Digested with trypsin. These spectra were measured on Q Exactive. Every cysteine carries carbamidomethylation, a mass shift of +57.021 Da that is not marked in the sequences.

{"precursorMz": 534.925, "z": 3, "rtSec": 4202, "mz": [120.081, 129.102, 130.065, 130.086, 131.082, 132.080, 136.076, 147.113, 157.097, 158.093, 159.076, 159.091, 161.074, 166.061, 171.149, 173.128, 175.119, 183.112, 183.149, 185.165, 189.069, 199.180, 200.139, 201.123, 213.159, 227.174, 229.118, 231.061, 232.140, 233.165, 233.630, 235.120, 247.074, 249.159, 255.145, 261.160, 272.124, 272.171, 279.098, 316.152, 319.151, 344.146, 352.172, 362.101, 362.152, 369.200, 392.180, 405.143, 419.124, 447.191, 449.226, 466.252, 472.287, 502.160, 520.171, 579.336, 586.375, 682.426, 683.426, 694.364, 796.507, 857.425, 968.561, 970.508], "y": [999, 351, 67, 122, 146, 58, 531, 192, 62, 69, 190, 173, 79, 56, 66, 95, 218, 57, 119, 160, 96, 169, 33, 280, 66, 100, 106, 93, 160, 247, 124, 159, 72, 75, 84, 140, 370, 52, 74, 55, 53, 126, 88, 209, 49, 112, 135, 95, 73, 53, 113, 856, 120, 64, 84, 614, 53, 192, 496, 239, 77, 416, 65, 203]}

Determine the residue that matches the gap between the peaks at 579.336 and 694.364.
A gap of 115.028 fits aspartate (D), residue mass 115.027.

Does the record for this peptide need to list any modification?
None to report.

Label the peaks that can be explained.
175.119 y1 | 232.140 y2 | 369.200 y3 | 466.252 y4 | 233.630 y4²⁺ | 579.336 y5 | 694.364 y6 | 857.425 y7 | 970.508 y8 | 159.076 b2 | 405.143 b4 | 520.171 b5 | 158.093 y1-NH3 | 352.172 y3-NH3 | 449.226 y4-NH3 | 502.160 b5-H2O | 131.082 a2 | 344.146 internal-DDI | 362.101 internal-MDD | 392.180 internal-IYD | 419.124 internal-GMDD | 136.076 Y immonium

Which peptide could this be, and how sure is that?
TGMDDIIYDIPHGR, 0.99

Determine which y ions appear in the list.
y1, y2, y3, y4, y5, y6, y7 and y8.

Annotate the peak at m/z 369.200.
m/z 369.200 corresponds to y3, i.e. the last 3 residues (HGR), charge 1+.